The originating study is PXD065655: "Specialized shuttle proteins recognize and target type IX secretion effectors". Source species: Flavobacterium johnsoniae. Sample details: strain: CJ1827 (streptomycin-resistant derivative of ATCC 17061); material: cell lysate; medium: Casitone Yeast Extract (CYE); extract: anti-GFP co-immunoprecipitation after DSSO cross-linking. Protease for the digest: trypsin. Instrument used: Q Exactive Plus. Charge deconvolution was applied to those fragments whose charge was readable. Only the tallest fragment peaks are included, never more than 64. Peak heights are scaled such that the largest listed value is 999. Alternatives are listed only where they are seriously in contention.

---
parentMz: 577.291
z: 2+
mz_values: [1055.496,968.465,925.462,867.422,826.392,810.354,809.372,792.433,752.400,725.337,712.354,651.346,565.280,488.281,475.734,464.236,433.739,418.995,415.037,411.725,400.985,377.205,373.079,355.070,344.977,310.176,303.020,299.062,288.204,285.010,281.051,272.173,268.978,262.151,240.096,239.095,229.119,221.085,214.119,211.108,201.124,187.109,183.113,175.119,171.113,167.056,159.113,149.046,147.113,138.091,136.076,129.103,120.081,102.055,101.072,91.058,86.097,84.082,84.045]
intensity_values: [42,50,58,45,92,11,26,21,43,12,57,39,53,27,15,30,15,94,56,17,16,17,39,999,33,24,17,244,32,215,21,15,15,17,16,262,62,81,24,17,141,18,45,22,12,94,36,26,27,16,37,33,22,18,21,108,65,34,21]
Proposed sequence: EVVNFTSTEK [99%]
Mods: none; Theoretical neutral mass: 1152.5663 Da; Matched intensity: 19%; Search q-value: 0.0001; Source protein: Candidate beta-galactosidase Glycoside hydrolase family 2 (Fjoh_4074, A5FCI9); Taxon: Flavobacterium johnsoniae
Fragment matches: [(147.11, "y(1)"), (377.21, "y(3)"), (464.24, "y(4)"), (565.28, "y(5)"), (712.35, "y(6)"), (826.39, "y(7)"), (925.46, "y(8)"), (229.12, "b(2)"), (129.10, "y(1)-18"), (809.37, "y(7)-17"), (211.11, "b(2)-18"), (310.18, "b(3)-18"), (102.06, "a(1)"), (201.12, "a(2)"), (84.05, "imm. E-18"), (84.08, "imm. K-17"), (120.08, "imm. F")]